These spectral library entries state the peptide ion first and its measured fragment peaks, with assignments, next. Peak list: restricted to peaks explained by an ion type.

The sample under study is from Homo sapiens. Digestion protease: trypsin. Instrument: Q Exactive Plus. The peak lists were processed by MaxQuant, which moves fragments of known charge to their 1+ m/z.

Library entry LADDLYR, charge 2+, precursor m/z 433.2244
86.097/100.0% immonium L/I
157.134/27.3% a2+
681.321/23.1% y5+
752.358/19.0% y6+
451.267/18.1% y3+
566.295/13.6% y4+
175.119/11.3% y1+
185.129/9.1% b2+
321.156/6.7% y2-NH3+
136.076/4.1% immonium Y
338.183/3.3% y2+
302.099/3.3% int. ADD
158.093/2.2% y1-NH3+
344.146/2.2% int. DDL
549.269/1.1% y4-NH3+
415.184/1.1% b4+
ID confidence: confident, 99%

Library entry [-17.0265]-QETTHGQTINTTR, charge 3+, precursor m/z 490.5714
110.071/100.0% immonium H
175.118/53.1% y1+
765.317/49.3% b7+
848.347/38.7% b8-H2O+
474.231/38.4% y4-NH3+
580.238/19.8% b5+
473.244/17.6% y4-H2O+
377.213/16.6% y3+
552.240/16.3% a5+
259.139/16.1% y2-NH3+
637.258/15.7% b6+
241.081/15.3% b2+
158.092/9.5% y1-NH3+
213.087/8.6% a2+
866.349/8.3% b8+
216.097/7.2% int. NT
102.055/6.6% immonium E
604.343/6.0% y5+
188.102/5.5% int. NT-CO
424.680/5.5% b8-H2O++
239.113/5.2% int. TH
112.087/5.1% immonium R-NH3
276.164/4.2% y2+
195.089/3.6% int. HG
514.271/3.3% y9++
ID confidence: confident, 99%

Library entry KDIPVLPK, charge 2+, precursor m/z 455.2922
84.081/100.0% immonium K-NH3
244.166/94.2% y2+
70.066/92.8% immonium P
72.081/79.3% immonium V
86.097/72.1% immonium L/I
129.102/61.8% y1-H2O+
244.129/25.6% b2+
147.113/22.4% y1+
357.212/18.4% b3+
226.154/15.8% y2-H2O+
226.119/13.2% b2-H2O+
130.086/11.7% y1-NH3+
227.102/10.1% b2-NH3+
101.108/8.9% a1+
310.211/8.4% int. IPV
88.040/4.7% immonium D
ID confidence: fairly confident, 90%

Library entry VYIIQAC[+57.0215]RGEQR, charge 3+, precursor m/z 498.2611
1230.635/100.0% y10+
136.076/76.4% immonium Y
1117.552/56.8% y9+
1393.698/48.2% y11+
235.144/41.8% a2+
303.177/24.9% y2+
987.441/20.8% y8-NH3+
263.139/19.3% b2+
1004.468/17.6% y8+
175.119/17.2% y1+
859.381/15.1% y7-NH3+
199.180/11.7% int. II-CO
249.160/9.6% int. YI-CO
876.410/8.1% y7+
489.241/7.5% y4+
1100.526/5.5% y9-NH3+
277.154/5.4% int. YI
788.343/5.1% y6-NH3+
242.150/3.9% int. IQ
628.318/3.2% y5-NH3+
1213.614/3.2% y10-NH3+
286.150/2.9% y2-NH3+
112.087/2.9% immonium R-NH3
158.092/2.7% y1-NH3+
227.175/2.5% int. II
ID confidence: confident, 99%